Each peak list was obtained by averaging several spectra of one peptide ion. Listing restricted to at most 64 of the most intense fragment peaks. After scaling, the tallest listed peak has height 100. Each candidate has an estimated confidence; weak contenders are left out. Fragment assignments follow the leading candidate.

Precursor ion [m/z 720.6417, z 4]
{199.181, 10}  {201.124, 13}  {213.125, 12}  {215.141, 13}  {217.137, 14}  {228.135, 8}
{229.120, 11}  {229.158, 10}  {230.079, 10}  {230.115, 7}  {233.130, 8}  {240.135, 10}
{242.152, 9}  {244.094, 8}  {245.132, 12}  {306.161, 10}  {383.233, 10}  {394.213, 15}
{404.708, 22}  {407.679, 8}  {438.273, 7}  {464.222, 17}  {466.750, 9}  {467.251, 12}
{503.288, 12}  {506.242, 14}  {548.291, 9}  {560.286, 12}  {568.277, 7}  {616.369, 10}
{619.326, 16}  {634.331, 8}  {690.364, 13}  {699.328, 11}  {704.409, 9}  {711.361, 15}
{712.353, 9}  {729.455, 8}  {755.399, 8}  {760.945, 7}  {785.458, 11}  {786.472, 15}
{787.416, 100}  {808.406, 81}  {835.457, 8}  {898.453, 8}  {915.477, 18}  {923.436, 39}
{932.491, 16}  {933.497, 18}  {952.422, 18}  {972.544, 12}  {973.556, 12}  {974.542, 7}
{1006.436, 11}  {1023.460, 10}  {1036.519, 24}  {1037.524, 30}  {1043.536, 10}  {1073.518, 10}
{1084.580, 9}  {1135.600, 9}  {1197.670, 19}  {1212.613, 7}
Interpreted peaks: 306.161 = y2 +MR, 506.242 = y4 +AE, 619.326 = y5 +L, 690.364 = y6 +A, 787.416 = y7 +P, 394.213 = y7++, 915.477 = y8 +Q, 1043.536 = y9 +Q, 1084.580 = b9, 1197.670 = b10 +I, 704.409 = b12++ +PL, 760.945 = b13++ +L, 898.453 = y8-NH3, 240.135 = b2-H2O, 974.542 = b17-NH3++, 438.273 = internal-PLLN
Best match: EKGLDNKWLIPLLNTTQQPALAEMR
Confidence: very likely
Modifications: none | Matched intensity: 29% | Source protein: Dipeptidyl carboxypeptidase (dcp, P24171) | Taxon: Escherichia coli | Stretches of unproven order: E1-L9, P11-L12, N14-T16, A22-E23, M24-R25

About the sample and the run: The sample analysed here came from Escherichia coli. Ion dissociation was performed by HCD.